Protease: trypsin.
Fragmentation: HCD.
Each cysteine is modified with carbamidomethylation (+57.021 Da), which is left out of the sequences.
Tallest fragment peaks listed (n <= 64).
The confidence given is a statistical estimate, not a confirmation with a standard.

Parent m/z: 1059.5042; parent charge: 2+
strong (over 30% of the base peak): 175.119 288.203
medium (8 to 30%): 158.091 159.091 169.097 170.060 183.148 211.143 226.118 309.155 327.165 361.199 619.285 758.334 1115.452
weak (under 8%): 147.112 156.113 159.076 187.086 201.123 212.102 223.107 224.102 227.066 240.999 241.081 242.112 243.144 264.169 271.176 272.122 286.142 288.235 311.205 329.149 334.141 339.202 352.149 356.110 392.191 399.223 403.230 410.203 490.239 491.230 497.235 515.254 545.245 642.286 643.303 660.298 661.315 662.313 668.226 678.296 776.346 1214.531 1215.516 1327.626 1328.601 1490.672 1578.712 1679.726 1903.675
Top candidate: unassigned
Precursor neutral mass: 2116.994 Da